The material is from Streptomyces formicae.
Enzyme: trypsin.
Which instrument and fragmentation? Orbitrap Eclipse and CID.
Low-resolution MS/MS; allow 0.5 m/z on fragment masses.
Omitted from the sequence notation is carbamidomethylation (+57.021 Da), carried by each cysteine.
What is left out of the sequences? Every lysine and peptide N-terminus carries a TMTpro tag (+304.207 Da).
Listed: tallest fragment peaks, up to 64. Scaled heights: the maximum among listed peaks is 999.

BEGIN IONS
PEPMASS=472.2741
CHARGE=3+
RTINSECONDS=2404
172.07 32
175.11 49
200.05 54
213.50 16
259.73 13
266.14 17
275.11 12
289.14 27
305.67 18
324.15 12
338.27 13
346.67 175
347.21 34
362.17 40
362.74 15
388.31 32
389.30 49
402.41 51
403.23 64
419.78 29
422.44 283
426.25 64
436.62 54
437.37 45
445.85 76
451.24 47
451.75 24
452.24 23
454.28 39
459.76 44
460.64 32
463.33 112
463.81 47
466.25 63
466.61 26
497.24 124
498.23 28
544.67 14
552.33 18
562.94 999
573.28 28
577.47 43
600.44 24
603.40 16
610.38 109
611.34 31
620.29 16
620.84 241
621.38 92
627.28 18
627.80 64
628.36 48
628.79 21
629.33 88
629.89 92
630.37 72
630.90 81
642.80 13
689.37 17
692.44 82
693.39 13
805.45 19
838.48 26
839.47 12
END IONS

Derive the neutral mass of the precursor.
(m/z − 1.00728) × 3 = 1413.800 Da.

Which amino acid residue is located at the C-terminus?
R = arginine.

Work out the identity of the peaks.
- 175.11: y1 +R
- 389.30: y3 +VD
- 573.28: y5 +PS
- 362.17: b1 +G
- 562.94: b8²⁺
- 620.84: b9²⁺ +D
- 600.44: b3-NH3

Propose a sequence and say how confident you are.
GRVPQPSVDR
Est. probability: 0.90

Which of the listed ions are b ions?
b1, b8 and b9.

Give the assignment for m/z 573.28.
m/z 573.28 = y5; the last 5 residues (PSVDR), charge 1+.

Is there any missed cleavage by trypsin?
Missed sites: 1, after R2.

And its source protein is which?
alpha-L-fucosidase (KY5_6569, A0A291QJ84), residues 344 to 353.